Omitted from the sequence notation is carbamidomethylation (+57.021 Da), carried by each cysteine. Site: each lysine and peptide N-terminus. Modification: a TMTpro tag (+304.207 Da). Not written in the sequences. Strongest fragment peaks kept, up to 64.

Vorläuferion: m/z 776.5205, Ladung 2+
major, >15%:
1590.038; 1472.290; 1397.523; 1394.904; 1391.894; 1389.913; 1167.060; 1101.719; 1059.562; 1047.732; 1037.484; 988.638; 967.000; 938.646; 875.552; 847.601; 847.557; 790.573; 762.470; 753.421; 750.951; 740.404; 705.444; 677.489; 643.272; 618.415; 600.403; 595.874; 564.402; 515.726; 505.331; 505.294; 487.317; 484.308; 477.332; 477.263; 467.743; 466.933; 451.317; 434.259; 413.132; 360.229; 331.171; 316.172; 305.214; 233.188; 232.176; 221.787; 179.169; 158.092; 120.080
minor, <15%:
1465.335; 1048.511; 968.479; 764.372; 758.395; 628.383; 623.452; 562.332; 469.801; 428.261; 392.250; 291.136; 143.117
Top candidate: SLLSGLLIK (0.99)
Calculated mass: 1551.0257 Da
Mass error: +0.5 ppm
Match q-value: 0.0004
Species: Homo sapiens
Observed mass: 1551.026 Da
Annotated peaks: 305.214 = intact tag, 392.250 = b(1), 451.317 = y(1), 477.332 = a(2), 487.317 = b(2)-H2O, 505.331 = b(2), 564.402 = y(2), 600.403 = b(3)-H2O, 618.415 = b(3), 677.489 = y(3), 705.444 = b(4), 762.470 = b(5), 790.573 = y(4), 847.557 = a(6), 847.601 = y(5), 875.552 = b(6), 988.638 = b(7), 1101.719 = b(8)

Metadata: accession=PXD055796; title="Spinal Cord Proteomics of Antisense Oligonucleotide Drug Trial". Species sampled: Homo sapiens. Recorded for this sample: run type: fraction series; material: spinal cord tissue; extract: high-pH reversed-phase peptide fraction; fraction: 58. Protein digestion was performed with trypsin. Instrument: Orbitrap Astral, HCD.